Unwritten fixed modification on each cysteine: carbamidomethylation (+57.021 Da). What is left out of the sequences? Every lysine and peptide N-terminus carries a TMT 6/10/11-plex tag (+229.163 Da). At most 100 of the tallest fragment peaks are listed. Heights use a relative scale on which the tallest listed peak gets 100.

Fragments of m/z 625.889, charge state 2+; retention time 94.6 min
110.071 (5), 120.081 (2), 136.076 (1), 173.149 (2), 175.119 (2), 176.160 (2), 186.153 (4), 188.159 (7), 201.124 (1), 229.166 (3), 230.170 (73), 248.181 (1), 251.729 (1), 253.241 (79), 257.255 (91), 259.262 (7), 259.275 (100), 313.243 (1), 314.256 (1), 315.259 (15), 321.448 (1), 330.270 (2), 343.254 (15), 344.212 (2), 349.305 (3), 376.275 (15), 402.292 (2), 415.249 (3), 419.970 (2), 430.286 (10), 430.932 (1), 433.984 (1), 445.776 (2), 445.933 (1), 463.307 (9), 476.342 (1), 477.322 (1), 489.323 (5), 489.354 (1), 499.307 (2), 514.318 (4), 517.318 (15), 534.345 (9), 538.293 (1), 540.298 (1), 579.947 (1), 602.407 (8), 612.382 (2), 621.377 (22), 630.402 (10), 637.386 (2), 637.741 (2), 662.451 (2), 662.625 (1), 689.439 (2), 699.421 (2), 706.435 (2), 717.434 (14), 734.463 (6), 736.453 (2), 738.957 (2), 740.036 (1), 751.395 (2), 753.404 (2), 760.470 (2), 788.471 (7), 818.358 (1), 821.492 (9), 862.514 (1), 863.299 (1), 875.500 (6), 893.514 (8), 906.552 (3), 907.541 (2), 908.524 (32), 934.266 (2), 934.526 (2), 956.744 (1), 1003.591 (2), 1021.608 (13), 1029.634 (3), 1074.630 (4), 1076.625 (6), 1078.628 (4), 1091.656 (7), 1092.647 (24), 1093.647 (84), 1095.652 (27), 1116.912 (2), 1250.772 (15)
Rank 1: LSSLSASK - firm
Mods: only the fixed ones | Molecular formula: C49[13C]8H101N11[15N]2O17 | Calculated mass: 1249.7647 Da | Intensity explained: 35% | Cleavages seen: 7 of 7 | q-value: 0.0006 | Measured neutral mass: 1249.763 Da | Order not fixed by the main ion series: none
Peak assignments:
230.170,tag ion
315.259,a1
343.254,b1
376.275,y1
402.292,a2
430.286,b2
463.307,y2
489.323,a3
499.307,b3-H2O
517.318,b3
534.345,y3
602.407,a4
621.377,y4
630.402,b4
689.439,a5
699.421,b5-H2O
717.434,b5
734.463,y5
788.471,b6
821.492,y6
875.500,b7
908.524,y7
1250.772,parent

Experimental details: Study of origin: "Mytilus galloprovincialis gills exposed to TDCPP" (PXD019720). Sample organism: Mytilus galloprovincialis. Sample conditions: run type: fraction series; material: gills; mixed conditions: control, solvent control (acetone) and TDCPP 10 µg/L at 7 and 28 days; extract: high pH reversed-phase peptide fraction; fraction: fraction 7. Proteins were cut into peptides with trypsin. The experiment used LTQ Orbitrap Elite as its mass spectrometer.